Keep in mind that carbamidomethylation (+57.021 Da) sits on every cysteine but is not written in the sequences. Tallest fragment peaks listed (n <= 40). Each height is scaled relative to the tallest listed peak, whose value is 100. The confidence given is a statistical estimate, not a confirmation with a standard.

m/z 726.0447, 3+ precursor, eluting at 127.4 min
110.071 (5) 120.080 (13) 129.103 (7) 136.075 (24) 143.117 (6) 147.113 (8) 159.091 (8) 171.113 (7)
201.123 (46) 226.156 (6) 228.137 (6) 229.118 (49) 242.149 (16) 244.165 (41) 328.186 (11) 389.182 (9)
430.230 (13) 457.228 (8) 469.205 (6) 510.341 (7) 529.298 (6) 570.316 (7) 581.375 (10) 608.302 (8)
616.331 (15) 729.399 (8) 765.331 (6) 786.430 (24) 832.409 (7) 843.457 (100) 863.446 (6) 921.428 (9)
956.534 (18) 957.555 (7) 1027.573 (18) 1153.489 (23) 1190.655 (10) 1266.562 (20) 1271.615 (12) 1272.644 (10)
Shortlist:
- DLVELDFPGYAIGGLSVGEPK - 0.99
Mods: none
Molecular formula: C100H154N22O32
Theoretical neutral mass: 2175.1100 Da
Intensity explained: 75%
Bond coverage: 15 of 20
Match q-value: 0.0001
From protein: Queuine tRNA-ribosyltransferase (tgt, P66904)
Location: 205-225
Taxon: Staphylococcus aureus
Order taken from the database: D1-L2, D6-F7, P8-G9, G14-L15, G18-E19
Fragment annotation: 147.113 [y1], 244.165 [y2], 430.230 [y4], 529.298 [y5], 616.331 [y6], 786.430 [y8], 843.457 [y9], 956.534 [y10], 1027.573 [y11], 1190.655 [y12], 229.118 [b2], 328.186 [b3], 457.228 [b4], 570.316 [b5], 832.409 [b7], 129.103 [y1-H2O], 226.156 [y2-H2O], 201.123 [a2], 143.117 [int. IG-CO], 171.113 [int. IG], 242.149 [int. AIG], 389.182 [int. PGYA], 120.080 [immonium F], 136.075 [immonium Y]

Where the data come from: Derived from Staphylococcus aureus. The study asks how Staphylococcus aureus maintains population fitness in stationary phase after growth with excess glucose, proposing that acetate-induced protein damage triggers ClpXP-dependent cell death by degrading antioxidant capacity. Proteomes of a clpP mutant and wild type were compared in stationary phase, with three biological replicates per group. For digestion, trypsin was used. The instrument in this experiment was Orbitrap Fusion Lumos.